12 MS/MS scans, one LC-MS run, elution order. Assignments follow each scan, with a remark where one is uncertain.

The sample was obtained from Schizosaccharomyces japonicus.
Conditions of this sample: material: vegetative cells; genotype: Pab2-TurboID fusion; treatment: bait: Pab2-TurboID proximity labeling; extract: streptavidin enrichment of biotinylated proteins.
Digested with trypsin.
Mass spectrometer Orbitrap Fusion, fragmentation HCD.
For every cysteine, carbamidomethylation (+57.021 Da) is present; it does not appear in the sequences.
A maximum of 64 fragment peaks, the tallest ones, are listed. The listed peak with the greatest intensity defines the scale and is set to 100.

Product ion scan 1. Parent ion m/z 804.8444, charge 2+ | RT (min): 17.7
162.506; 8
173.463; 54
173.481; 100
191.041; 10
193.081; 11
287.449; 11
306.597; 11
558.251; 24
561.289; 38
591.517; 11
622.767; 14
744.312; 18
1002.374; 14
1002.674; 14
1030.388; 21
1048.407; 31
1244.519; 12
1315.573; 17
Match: AASEQAGEGSCPVATSS
Match confidence: probable
Mods: only the fixed ones | Elemental formula: C62H101N19O29S | Protein match: Reticulon-like protein (rtn1, B6JZ25)
Ions assigned: {"y(6)": 561.289, "b(11)": 1048.407, "b(6)": 558.251, "b(11)-H2O": 1030.388, "b(8)": 744.312, "b(14)": 1315.573, "b(13)": 1244.519, "y(2)": 193.081}

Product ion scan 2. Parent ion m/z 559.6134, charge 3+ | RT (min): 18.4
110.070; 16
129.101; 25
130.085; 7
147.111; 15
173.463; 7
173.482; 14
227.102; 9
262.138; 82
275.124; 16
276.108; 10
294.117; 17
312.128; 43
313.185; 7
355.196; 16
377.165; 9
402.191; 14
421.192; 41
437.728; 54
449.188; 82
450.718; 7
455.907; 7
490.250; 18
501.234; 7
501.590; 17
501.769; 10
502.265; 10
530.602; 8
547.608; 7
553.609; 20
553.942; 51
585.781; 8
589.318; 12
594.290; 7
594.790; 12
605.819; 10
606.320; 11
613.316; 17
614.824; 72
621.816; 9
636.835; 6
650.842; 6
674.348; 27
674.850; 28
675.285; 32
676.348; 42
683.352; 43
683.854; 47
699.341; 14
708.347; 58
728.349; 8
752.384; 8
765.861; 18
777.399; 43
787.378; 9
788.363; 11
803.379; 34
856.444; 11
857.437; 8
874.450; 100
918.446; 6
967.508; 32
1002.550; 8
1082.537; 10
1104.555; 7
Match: SSHHPEKPTSVLDDK
Match confidence: secure
Mods: none | Elemental formula: C71H113N21O26 | Protein match: Reticulon-like protein (rtn1, B6JZ25)
Ions assigned: {"y(8)": 874.450, "b(4)": 449.188, "y(2)": 262.138, "y(11)++": 614.824, "b(13)++": 708.347, "y(8)++": 437.728, "parent-NH3+++": 553.942, "y(12)++ 13C": 683.854, "b(3)": 312.128, "y(12)++": 683.352, "y(7)": 777.399, "y(6)": 676.348, "a(4)": 421.192, "b(7)": 803.379, "b(6)": 675.285, "y(12)-H2O++ 13C": 674.850, "y(12)-H2O++": 674.348, "y(1)-H2O": 129.101, "parent-H2O+++": 553.609, "y(4)": 490.250, "b(14)++": 765.861, "b(3)-H2O": 294.117, "y(13)+++": 501.590, "internal PTSVLD": 613.316, "internal PEK": 355.196, "imm H": 110.070, "internal HH": 275.124, "y(1)": 147.111, "b(13)-H2O++": 699.341, "b(7)++": 402.191, "y(5)": 589.318, "y(11)-H2O++ 13C": 606.320, "y(8)-H2O": 856.444, "y(11)-H2O++": 605.819, "y(9)++": 501.769, "y(3)": 377.165, "internal PE": 227.102, "b(11)-NH3++": 585.781, "y(9)": 1002.550, "y(14)+++": 530.602, "b(9)++": 501.234, "y(12)+++": 455.907, "y(1)-NH3": 130.085, "b(11)++": 594.290, "b(8)++": 450.718, "b(12)++": 650.842}

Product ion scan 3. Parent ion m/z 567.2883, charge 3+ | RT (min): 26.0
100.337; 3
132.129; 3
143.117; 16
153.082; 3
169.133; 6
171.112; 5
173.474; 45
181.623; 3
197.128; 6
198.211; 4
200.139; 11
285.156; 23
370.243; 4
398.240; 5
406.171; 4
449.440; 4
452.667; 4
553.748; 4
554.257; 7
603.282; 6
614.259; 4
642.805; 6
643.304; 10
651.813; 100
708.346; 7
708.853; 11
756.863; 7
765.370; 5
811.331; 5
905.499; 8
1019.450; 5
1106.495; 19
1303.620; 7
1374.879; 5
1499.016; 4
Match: GINIPVSENEKNEEK
Match confidence: probable
Mods: none | Elemental formula: C71H118N20O28 | Protein match: Putative zinc-finger domain-containing protein (red1, B6K7Q2)
Ions assigned: {"y(11)++": 651.813, "b(3)": 285.156, "y(9)": 1106.495, "a(2)": 143.117, "y(12)++ 13C": 708.853, "y(11)-NH3++": 643.304, "y(12)++": 708.346, "y(13)-NH3++": 756.863, "internal PV-CO": 169.133, "y(11)-H2O++": 642.805, "y(10)++": 603.282, "internal PV": 197.128, "y(8)": 1019.450, "b(4)": 398.240, "b(2)": 171.112, "y(13)++": 765.370, "a(4)": 370.243, "y(9)++": 553.748}

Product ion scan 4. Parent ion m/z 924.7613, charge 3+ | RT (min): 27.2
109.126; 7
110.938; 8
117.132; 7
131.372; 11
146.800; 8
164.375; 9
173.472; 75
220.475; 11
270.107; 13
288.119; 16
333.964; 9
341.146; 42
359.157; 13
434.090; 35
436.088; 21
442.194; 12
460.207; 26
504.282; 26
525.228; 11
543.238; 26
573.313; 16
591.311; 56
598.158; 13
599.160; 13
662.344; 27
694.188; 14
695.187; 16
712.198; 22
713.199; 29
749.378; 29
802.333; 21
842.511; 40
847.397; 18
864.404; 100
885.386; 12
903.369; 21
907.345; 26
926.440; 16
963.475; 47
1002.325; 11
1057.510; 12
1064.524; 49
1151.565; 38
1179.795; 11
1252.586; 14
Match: DATATTN[+0.9840]GSTPSVASASTSTVDSASTQQK
Match confidence: probable
Mods: deamidation on N7 | Elemental formula: C109H182N32O52 | Protein match: Ataxin-2 (ath1, B6K0C3)
Ions assigned: {"y(8)": 864.404, "y(5)": 591.311, "y(10)": 1064.524, "y(9)": 963.475, "b(4)-H2O": 341.146, "y(11)": 1151.565, "y(7)": 749.378, "y(6)": 662.344, "y(4)": 504.282, "b(6)-H2O": 543.238, "b(5)": 460.207, "b(10)-H2O": 903.369, "b(9)-H2O": 802.333, "y(19)++": 926.440, "b(3)": 288.119, "y(12)": 1252.586, "b(3)-H2O": 270.107, "b(4)": 359.157, "b(5)-H2O": 442.194}

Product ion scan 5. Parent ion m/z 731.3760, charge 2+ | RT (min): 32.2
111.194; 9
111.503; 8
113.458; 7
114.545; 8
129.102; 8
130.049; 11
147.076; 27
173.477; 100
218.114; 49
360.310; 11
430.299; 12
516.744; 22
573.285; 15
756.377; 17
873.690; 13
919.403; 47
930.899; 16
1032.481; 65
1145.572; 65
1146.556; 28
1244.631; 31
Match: SSSKPSETDLLVAQ
Match confidence: probable
Mods: none | Elemental formula: C61H104N16O25 | Protein match: 40S ribosomal protein S7 (rps7, B6JZK6)
Ions assigned: {"b(11)": 1145.572, "b(10)": 1032.481, "y(2)": 218.114, "b(9)": 919.403, "b(12)": 1244.631, "y(1)": 147.076, "b(10)++": 516.744, "b(11)++": 573.285, "y(1)-NH3": 130.049}

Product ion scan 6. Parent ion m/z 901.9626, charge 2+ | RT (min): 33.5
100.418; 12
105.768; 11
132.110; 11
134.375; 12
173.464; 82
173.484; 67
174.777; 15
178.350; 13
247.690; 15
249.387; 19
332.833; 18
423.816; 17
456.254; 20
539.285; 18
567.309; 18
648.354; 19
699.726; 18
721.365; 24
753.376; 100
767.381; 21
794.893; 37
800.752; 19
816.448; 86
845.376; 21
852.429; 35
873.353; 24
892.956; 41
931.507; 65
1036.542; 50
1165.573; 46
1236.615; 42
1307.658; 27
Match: VPTPTAAEGYPAGTITQ[+0.9840]K
Match confidence: probable
Mods: deamidation on Q17 | Elemental formula: C80H127N19O28
Ions assigned: {"y(15)++": 753.376, "y(8)": 816.448, "y(10)": 1036.542, "y(11)": 1165.573, "y(12)": 1236.615, "parent-H2O++": 892.956, "y(16)-H2O++": 794.893, "y(17)++": 852.429, "y(13)": 1307.658, "b(8)": 767.381, "y(6)": 648.354, "internal PTPTAA": 539.285, "b(6)": 567.309}

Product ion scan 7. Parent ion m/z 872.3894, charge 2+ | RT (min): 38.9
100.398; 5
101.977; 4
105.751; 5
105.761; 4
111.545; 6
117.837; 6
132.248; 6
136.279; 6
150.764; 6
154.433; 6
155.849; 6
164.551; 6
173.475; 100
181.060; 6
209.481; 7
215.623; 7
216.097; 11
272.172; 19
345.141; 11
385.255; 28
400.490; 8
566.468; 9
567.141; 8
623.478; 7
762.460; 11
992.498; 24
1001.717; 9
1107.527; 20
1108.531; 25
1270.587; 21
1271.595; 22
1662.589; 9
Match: TNEEYDDDTYIIPR
Match confidence: secure
Mods: none | Elemental formula: C75H110N18O30 | Protein match: Ubiquitin-protein ligase E3 RBBP6 family protein (mpe1, B6K0V3)
Ions assigned: {"y(3)": 385.255, "y(9) 13C": 1108.531, "y(8)": 992.498, "y(10) 13C": 1271.595, "y(10)": 1270.587, "y(9)": 1107.527, "y(2)": 272.172, "b(2)": 216.097, "b(3)": 345.141, "y(6)": 762.460}

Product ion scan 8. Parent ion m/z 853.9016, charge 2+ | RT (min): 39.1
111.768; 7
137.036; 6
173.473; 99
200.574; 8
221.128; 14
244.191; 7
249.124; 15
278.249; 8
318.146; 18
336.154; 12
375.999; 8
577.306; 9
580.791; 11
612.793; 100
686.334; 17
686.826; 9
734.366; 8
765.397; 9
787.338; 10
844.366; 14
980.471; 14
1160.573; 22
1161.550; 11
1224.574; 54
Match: TFSFPM[+15.9949]SQTSITESK
Match confidence: probable
Mods: oxidation on M6 | Elemental formula: C74H115N17O27S | Protein match: Phosphotransferase (hxk2, B6K6Z4)
Ions assigned: {"y(11)++": 612.793, "y(11)": 1224.574, "y(11)-CH4SO": 1160.573, "b(3)-H2O": 318.146, "y(12)++": 686.334, "b(2)": 249.124, "y(9)": 980.471, "a(2)": 221.128, "b(3)": 336.154, "y(11)-CH4SO++": 580.791, "y(7)": 765.397}

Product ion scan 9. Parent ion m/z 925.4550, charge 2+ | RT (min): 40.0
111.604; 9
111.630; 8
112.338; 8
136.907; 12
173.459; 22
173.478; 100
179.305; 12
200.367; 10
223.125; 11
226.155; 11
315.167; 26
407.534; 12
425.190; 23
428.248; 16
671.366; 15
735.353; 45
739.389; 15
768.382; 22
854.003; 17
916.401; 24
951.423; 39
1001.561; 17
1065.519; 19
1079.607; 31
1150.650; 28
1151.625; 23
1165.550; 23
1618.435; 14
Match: ISNIEQTISEPNVMM[+15.9949]K
Match confidence: uncertain
Competing matches: ISNIEQTISEPNVM[+15.9949]MK [uncertain]
These differ only in where the modification sits.
Ions assigned (top candidate): {"y(6)": 735.353, "y(8)": 951.423, "b(3)": 315.167, "y(10)": 1165.550, "y(3)": 425.190, "y(13)++": 768.382, "b(4)": 428.248}

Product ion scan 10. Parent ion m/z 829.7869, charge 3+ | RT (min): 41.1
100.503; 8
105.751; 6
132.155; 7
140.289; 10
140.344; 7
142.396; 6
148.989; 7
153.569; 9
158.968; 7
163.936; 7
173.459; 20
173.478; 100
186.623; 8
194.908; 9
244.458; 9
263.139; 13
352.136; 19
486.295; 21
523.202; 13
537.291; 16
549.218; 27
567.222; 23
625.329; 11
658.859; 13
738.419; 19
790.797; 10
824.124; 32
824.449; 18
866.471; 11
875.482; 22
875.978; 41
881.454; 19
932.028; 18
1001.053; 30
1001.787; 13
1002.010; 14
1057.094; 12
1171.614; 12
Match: SSSILHIPHTLESETQIKPEIK
Match confidence: uncertain
Ions assigned: {"y(15)++ 13C": 875.978, "parent-NH3+++": 824.124, "y(15)++": 875.482, "y(4)": 486.295, "b(7)": 738.419, "y(16)++": 932.028, "b(10)++": 537.291, "y(18)++": 1057.094, "b(6)": 625.329, "y(15)-H2O++": 866.471}

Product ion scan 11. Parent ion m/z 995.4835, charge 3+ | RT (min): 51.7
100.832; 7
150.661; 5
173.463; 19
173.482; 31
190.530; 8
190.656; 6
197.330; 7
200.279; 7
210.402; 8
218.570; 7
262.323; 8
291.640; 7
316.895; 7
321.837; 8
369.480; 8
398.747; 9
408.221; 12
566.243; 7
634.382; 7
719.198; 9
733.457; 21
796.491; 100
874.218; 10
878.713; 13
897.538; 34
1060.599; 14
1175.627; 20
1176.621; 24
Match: ILPNPVVDDEEDDEEVDYTPPSALIAK with an M+1 precursor
Match confidence: uncertain
Ions assigned: {"y(8)": 796.491, "y(9)": 897.538, "y(11) 13C": 1176.621, "b(7)": 733.457, "y(11)": 1175.627, "y(10)": 1060.599, "internal PNPV": 408.221, "y(8)++": 398.747, "b(6)": 634.382}

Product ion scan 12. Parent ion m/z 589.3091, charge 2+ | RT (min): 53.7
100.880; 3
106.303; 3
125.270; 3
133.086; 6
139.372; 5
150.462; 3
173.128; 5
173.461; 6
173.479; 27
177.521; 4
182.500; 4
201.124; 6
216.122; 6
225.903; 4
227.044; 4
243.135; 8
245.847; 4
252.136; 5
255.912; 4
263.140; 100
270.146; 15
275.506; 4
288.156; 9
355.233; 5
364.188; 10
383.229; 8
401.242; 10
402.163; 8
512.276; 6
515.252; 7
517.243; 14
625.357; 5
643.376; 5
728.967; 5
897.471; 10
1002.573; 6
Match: LSSLLEGNTPF
Match confidence: secure
Mods: none | Elemental formula: C53H84N12O18 | Protein match: EF-1 alpha binding zinc finger protein Zpr1 (zpr1, B6K2J0)
Ions assigned: {"y(2)": 263.140, "b(3)-H2O": 270.146, "y(5)-H2O": 517.243, "y(3)": 364.188, "b(4)": 401.242, "b(9)-H2O": 897.471, "b(3)": 288.156, "internal LE": 243.135, "b(4)-H2O": 383.229, "internal EGNT": 402.163, "b(2)": 201.124, "b(6)-H2O": 625.357, "a(2)": 173.128}